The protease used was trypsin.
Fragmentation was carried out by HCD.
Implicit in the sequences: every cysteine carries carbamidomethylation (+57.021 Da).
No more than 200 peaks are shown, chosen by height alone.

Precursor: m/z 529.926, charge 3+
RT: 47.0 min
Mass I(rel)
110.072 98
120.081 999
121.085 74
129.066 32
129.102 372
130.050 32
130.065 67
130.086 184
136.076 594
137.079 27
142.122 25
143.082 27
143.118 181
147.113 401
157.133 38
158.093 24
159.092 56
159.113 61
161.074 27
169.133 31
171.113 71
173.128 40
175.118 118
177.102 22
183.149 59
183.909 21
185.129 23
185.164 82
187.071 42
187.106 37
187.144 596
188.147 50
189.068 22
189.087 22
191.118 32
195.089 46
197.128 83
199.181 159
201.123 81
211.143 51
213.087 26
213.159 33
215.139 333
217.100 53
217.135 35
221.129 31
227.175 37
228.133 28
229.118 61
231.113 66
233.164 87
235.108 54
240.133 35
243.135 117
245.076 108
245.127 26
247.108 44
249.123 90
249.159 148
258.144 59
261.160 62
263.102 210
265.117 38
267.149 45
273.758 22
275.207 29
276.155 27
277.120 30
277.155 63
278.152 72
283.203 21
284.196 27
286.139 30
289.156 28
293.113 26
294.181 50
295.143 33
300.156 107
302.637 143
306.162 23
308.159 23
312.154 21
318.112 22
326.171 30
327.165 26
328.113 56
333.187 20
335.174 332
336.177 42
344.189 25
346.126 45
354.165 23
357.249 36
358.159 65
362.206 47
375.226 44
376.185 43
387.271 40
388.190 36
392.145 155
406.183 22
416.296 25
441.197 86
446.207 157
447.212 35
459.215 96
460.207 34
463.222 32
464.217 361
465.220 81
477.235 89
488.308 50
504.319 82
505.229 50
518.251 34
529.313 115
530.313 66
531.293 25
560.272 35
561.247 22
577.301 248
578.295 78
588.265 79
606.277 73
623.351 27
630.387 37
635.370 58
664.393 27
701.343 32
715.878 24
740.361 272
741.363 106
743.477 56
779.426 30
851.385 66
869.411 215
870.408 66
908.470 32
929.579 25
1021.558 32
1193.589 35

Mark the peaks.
{"147.113": "y1", "278.152": "y2", "335.174": "y3", "464.217": "y4", "577.301": "y5", "289.156": "y5²⁺", "740.361": "y6", "869.411": "y7", "215.139": "b2", "362.206": "b3", "477.235": "b4", "606.277": "b5", "129.102": "y1-H2O", "130.086": "y1-NH3", "446.207": "y4-H2O", "560.272": "y5-NH3", "851.385": "y7-H2O", "197.128": "b2-H2O", "588.265": "b5-H2O", "701.343": "b6-H2O", "187.144": "a2", "161.074": "internal GM-CO", "187.071": "internal EG", "189.068": "internal GM", "233.164": "internal LF-CO", "235.108": "internal FD-CO", "243.135": "internal EI", "245.076": "internal DE", "249.159": "internal YI-CO", "261.160": "internal LF", "263.102": "internal FD", "265.117": "internal EY-CO", "277.155": "internal YI", "293.113": "internal EY", "300.156": "internal IEG", "318.112": "internal EGM", "358.159": "internal DEI", "376.185": "internal LFD", "392.145": "internal FDE", "463.222": "internal YIEG", "505.229": "internal LFDE", "120.081": "Imm-F", "136.076": "Imm-Y", "121.085": "Imm-F isotope", "137.079": "Imm-Y isotope", "188.147": "a2 isotope", "336.177": "y3 isotope", "447.212": "y4-H2O isotope", "465.220": "y4 isotope", "741.363": "y6 isotope", "870.408": "y7 isotope"}

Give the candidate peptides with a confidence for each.
  TLFDEIEYIEGMK 99%

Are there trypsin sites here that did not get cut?
There are none.

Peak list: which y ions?
y1, y2, y3, y4, y5, y6 and y7.

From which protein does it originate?
Heat shock protein 60 (EmuJ_001190900, A0A068XUP7), residues 202 to 214.

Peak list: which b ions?
b2, b3, b4 and b5.